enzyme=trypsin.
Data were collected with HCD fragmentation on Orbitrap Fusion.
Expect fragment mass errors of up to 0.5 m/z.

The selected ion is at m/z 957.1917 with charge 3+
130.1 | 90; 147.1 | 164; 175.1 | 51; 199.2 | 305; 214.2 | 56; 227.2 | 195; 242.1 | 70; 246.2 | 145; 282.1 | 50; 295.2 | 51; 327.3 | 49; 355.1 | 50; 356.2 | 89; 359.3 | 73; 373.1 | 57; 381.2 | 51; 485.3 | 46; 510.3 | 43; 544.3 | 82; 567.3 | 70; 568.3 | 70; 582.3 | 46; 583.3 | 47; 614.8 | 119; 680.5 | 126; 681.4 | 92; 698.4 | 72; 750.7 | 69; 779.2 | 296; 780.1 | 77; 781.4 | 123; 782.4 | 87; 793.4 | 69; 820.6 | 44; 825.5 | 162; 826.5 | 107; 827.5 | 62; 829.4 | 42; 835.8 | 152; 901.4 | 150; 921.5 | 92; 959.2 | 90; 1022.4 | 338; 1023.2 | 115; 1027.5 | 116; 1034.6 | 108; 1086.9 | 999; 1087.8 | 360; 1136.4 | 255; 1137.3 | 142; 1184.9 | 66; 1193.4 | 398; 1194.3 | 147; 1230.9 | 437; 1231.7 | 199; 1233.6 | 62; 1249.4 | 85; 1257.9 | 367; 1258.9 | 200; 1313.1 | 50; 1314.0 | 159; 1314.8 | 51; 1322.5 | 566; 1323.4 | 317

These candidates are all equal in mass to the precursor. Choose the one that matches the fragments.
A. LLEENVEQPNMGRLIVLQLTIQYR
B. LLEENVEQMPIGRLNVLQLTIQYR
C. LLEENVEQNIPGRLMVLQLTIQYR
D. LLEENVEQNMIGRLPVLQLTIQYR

D, which is LLEENVEQNMIGRLPVLQLTIQYR. Matched b and y ions stand at 17 for A, 17 for B, 18 for C and 24 for D.

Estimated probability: 99%
Marked peaks: 175.1 = y1, 199.2 = a2, 227.2 = b2, 356.2 = b3, 485.3 = b4, 582.3 = b5-NH3, 680.5 = y5, 698.4 = b6, 750.7 = y12++, 779.2 = y13++, 793.4 = y6, 820.6 = b14++, 835.8 = y14++, 901.4 = y15++, 921.5 = y7, 1022.4 = y17++, 1034.6 = y8, 1086.9 = y18++, 1136.4 = y19++, 1193.4 = y20++, 1230.9 = y10, 1231.7 = y10 iso1, 1257.9 = y21++, 1322.5 = y22++